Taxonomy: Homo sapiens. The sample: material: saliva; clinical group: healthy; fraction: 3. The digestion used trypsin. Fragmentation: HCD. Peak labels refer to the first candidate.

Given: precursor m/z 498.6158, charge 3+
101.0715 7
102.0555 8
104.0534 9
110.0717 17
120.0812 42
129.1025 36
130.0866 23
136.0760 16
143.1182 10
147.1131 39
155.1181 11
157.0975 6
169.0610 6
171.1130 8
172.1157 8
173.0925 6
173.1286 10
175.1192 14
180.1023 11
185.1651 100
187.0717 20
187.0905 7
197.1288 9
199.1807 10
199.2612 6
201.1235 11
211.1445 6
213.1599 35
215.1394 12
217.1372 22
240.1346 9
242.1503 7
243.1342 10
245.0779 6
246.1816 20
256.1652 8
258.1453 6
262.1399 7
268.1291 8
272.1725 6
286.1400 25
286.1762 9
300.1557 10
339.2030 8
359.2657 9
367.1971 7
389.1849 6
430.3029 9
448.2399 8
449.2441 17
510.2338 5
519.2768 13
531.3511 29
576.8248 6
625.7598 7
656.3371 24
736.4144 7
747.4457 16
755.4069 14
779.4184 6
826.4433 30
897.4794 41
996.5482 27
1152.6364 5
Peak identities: y1 at 147.11; y2 at 262.14; y4 at 448.24; y5 at 519.28; y6 at 656.34; y7 at 755.41; y8 at 826.44; y9 at 897.48; y9 2+ at 449.24; y10 at 996.55; y12 at 1152.64; y12 2+ at 576.82; b2 at 213.16; y1-H2O at 129.10; y1-NH3 at 130.09; a2 at 185.17; internal-VA-CO at 143.12; internal-GV at 157.10; internal-EG-H2O at 169.06; internal-VA at 171.11; internal-EG at 187.07; internal-LE-CO at 215.14; internal-ASV-H2O at 240.13; internal-VAA at 242.15; internal-LE at 243.13; internal-GVV at 256.17; internal-ASV at 258.15; internal-EGV-H2O at 268.13; internal-EGV at 286.14; internal-LEG at 300.16; immonium E at 102.06; immonium H at 110.07
Possible sequences:
1) VLEGVVAAVHASVDK (99%)
Mods: none | Chemical formula: C66H112N18O21 | Theoretical neutral mass: 1492.8249 Da | Precursor mass error: +0.4 ppm | Intensity explained: 63% | Protein match: NBAS subunit of NRZ tethering complex (NBAS, A2RRP1) | Protein's organism: Homo sapiens | Order not fixed by the main ion series: V1-L2, G4-V5, S12-V13